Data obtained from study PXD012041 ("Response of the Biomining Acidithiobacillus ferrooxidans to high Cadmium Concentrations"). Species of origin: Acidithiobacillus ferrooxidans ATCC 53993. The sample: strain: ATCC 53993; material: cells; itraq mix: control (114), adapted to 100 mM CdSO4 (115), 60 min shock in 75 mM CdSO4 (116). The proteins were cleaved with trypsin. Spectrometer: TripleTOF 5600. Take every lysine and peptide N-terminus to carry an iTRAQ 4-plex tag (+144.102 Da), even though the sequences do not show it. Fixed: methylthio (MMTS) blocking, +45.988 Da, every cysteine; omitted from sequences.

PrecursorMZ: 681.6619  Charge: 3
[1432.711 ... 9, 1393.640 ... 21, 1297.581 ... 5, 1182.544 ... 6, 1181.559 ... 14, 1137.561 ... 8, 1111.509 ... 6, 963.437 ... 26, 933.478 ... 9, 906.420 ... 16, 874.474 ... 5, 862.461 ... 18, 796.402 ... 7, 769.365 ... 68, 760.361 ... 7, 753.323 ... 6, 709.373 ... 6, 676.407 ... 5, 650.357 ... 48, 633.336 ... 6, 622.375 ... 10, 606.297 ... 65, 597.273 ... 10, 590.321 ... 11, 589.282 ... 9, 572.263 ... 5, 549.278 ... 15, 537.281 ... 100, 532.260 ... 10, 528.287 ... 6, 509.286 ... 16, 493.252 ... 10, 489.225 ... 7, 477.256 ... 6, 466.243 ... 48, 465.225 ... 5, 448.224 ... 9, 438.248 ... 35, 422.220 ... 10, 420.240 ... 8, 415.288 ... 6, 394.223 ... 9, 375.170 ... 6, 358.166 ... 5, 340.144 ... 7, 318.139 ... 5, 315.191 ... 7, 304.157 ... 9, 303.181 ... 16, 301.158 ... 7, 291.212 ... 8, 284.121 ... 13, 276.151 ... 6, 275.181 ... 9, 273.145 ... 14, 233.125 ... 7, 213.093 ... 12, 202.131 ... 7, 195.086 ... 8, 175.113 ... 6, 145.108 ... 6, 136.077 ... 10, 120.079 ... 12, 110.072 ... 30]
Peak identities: Imm-H (110.072), Imm-F (120.079), Imm-Y (136.077), cleaved tag (145.108), internal GH (195.086), b1 (202.131), a2 (275.181), b2 (303.181), internal GPYG (375.170), a3 (438.248), b3-18 (448.224), b3 (466.243), a4 (509.286), y5-17 (532.260), b4 (537.281), y5 (549.278), y6-17 (589.282), y6 (606.297), b5 (650.357), y7 (769.365), b14(2+) (796.402), y8 (906.420), b8 (933.478), y9 (963.437), b10 (1137.561), y11 (1181.559), y13 (1393.640)
Matches: {"GTYALPDAFGHYGPYGGR": "99%"}
Modifications: only the fixed ones; Molecular formula: C92[13C]3H131N24[15N]O26; Precursor mass error: -6.3 ppm; Matched intensity: 69%; From protein: Tryptophan synthase beta chain (trpB, B5EK18); Residues whose order the peaks leave open: P6-D7, Y15-R18